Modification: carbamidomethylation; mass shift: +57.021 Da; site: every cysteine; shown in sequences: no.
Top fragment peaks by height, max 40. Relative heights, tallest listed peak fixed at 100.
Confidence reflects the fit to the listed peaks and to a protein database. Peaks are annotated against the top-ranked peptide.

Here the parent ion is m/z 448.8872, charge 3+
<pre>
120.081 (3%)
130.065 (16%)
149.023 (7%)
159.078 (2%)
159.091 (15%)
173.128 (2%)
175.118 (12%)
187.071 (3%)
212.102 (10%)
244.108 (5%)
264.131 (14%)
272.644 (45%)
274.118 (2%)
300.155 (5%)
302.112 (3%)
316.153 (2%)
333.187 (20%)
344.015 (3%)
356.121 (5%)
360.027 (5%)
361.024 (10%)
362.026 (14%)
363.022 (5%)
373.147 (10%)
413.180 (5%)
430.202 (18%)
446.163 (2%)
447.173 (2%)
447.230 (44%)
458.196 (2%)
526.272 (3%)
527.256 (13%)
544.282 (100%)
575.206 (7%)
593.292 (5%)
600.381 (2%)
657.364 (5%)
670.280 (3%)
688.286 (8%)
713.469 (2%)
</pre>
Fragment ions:
ion	m/z
y1 +R	175.118
y3 +GT	333.187
y4 +N	447.230
y5 +P	544.282
y5++	272.644
y6 +L	657.364
b6	688.286
y4-NH3	430.202
y5-H2O	526.272
y5-NH3	527.256
y5-NH3++	264.131
b6-H2O	670.280
a2	173.128
int(GE)	187.071
int(PN)	212.102
int(WG)	244.108
int(DW-CO)	274.118
int(GEL)	300.155
int(DW)	302.112
int(WGE)	373.147
int(SDWG)	446.163
imm W	159.091
Best candidate: ISDWGELPNGTR (0.99)
Modifications: none | Chemical formula: C58H89N17O20 | Calculated mass: 1343.6470 Da | Mass error: -5.4 ppm | Matched intensity: 78% | Cleavages seen: 5 of 11 | Source protein: Serine/threonine-protein kinase pim-1 (PIM1, P11309) | Taxon: Homo sapiens

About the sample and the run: Species: Homo sapiens. The protease used was trypsin. Fragmented using HCD.